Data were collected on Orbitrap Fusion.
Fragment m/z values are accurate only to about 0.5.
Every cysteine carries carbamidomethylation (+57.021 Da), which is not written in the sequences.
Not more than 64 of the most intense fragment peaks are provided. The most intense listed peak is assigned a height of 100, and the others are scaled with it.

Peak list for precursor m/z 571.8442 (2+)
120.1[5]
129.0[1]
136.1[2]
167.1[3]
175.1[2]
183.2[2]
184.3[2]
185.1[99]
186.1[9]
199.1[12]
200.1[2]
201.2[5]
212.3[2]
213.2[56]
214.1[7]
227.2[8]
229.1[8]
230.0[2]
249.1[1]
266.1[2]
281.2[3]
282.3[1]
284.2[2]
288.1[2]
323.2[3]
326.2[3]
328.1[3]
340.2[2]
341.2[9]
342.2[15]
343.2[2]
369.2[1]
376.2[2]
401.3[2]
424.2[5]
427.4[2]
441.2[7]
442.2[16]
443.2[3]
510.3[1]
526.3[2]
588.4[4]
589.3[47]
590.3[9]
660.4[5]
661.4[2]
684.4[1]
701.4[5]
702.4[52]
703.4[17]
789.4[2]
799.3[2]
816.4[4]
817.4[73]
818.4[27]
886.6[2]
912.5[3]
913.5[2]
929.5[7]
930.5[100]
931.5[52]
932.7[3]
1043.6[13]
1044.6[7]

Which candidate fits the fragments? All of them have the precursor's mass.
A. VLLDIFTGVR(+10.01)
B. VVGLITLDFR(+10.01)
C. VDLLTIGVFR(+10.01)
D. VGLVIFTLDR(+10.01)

Choose A, VLLDIFTGVR(+10.01). Tally of matched b and y ions: 13 for A, 5 for B, 5 for C and 4 for D.

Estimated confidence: 0.99
Annotated peaks: 930.5 -> y8; 185.1 -> y1 or a2; 817.4 -> y7; 213.2 -> b2; 702.4 -> y6; 931.5 -> y8 iso1; 589.3 -> y5; 818.4 -> y7 iso1; 703.4 -> y6 iso1; 442.2 -> y4; 1043.6 -> y9; 590.3 -> y5 iso1; 341.2 -> y3; 441.2 -> b4; 1044.6 -> y9 iso1; 120.1 -> imm(F); 701.4 -> b6; 323.2 -> y3-H2O; 912.5 -> y8-H2O; 326.2 -> b3; 443.2 -> y4 iso1; 167.1 -> y1-H2O; 526.3 -> a5; 284.2 -> y2